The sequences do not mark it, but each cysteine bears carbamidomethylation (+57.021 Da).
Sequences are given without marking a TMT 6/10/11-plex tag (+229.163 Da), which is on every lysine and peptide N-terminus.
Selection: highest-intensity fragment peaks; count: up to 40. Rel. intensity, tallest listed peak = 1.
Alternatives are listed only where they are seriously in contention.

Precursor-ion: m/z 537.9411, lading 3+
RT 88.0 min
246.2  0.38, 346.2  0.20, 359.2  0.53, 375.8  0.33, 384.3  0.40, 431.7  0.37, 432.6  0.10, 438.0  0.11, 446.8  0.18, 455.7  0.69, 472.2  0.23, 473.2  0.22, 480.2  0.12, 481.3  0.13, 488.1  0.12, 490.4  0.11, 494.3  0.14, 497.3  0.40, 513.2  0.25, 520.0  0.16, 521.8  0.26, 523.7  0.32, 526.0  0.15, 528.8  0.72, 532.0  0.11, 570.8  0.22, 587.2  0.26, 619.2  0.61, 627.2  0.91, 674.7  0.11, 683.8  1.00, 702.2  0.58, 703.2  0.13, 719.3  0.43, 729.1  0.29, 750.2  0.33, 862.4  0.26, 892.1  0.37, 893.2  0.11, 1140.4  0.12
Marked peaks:
mz,ion
246.2,y2 +AR
359.2,y3 +L
472.2,y4 +L
587.2,y5 +D
702.2,y6 +D
862.4,y7 +C
431.7,y7++
497.3,y8++ +M
490.4,b2 +FL
619.2,b3 +E
750.2,b4 +M
455.7,b5++ +C
513.2,b6++ +D
1140.4,b7 +D
570.8,b7++
627.2,b8++ +L
683.8,b9++ +L
719.3,b10++ +A
488.1,y8-H2O++
446.8,b5-H2O++
674.7,b9-H2O++
532.0,prec-H2O+++
703.2,y6 M+1
Proposed peptide: FLEMCDDLLAR
Posterior probability: 0.99
Modifications: only the fixed ones
Formula: C67[13C]4H115N16[15N]O21S2
Monoisotopic mass: 1610.7999 Da
Error: +0.9 ppm
Explained intensity: 67%
Backbone bonds with an ion: 9 of 10
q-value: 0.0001
Protein's organism: Mus musculus
Neutral mass: 1610.801 Da
Stretches of unproven order: F1-L2

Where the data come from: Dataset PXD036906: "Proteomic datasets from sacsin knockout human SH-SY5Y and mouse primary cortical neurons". Sample species: Mus musculus. Proteins were cut into peptides with trypsin. These are CID spectra. The fragment scans are low resolution (about ±0.5 m/z).